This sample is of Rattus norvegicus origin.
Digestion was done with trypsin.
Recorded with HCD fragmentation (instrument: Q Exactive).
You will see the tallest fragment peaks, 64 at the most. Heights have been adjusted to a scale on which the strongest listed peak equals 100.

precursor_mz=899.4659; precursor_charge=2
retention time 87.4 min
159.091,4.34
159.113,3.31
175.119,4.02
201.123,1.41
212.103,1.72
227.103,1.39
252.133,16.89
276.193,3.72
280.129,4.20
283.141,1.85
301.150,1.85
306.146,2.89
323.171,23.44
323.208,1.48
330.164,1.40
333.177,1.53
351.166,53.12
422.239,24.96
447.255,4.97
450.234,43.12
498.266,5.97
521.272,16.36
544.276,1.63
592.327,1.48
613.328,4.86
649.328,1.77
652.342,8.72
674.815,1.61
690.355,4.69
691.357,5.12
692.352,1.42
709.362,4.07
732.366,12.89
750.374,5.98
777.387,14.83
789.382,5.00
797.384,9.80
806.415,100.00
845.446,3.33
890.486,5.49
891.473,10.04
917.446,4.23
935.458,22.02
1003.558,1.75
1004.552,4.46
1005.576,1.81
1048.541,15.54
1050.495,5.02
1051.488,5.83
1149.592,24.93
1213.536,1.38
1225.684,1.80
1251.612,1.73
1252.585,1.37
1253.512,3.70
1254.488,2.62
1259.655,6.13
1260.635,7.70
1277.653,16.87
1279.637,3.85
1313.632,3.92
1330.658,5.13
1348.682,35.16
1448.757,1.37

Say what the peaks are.
- y_1, 175.12
- y_4, 498.27
- y_6, 652.34
- y_7, 709.36
- y_8, 806.42
- y_9, 935.46
- y_10, 1048.54
- y_11, 1149.59
- y_12, 1277.65
- y_13, 1348.68
- b_3, 280.13
- b_4, 351.17
- b_5, 450.23
- b_6, 521.27
- b_7, 649.33
- b_8, 750.37
- y_7-H2O, 691.36
- y_8-NH3, 789.38
- y_9-H2O, 917.45
- b_8-H2O, 732.37
- b_9-H2O, 845.45
- a_3, 252.13
- a_4, 323.17
- a_5, 422.24
- internal GPG, 212.10
- internal EP, 227.10
- internal AQT-H2O, 283.14
- internal AQT, 301.15

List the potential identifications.
(-17.03)-QPAAVAQTLEPGPGPPER, good

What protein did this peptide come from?
Potassium channel tetramerization domain containing 2 (Kctd2, A0ABK0MAK8), residues 47 to 64.